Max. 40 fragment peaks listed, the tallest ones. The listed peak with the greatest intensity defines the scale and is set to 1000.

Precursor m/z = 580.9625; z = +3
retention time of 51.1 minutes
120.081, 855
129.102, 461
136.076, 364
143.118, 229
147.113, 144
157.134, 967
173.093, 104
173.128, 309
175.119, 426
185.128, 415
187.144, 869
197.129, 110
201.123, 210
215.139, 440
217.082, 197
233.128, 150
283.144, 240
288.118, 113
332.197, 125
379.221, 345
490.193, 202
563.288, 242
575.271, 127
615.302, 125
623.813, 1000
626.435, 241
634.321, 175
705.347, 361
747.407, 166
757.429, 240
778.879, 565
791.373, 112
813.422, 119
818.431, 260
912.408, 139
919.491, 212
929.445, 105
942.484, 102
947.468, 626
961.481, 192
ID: ALFYPYNDSPELRR
Estimated confidence: 90%
Other possibilities: -
Chemical formula: C80H117N21O23
Calculated monoisotopic mass: 1739.8631 Da
Mass error: +1.5 ppm
Matched intensity: 48%
Precursor neutral mass: 1739.866 Da
Residues the ladder does not order: A1-L2, P5-D8, S9-R13
Identified fragments: 120.081 (imm. F), 136.076 (imm. Y), 157.134 (a2), 175.119 (y1), 185.128 (b2), 332.197 (b3), 379.221 (y6^2), 490.193 (int(PYND)), 615.302 (y10-NH3^2), 623.813 (y10^2), 705.347 (y11^2), 757.429 (y6), 778.879 (y12^2)

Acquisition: The sample originates from Mus musculus. Protease used: trypsin. Precursors were fragmented using HCD; instrument: Q Exactive HF.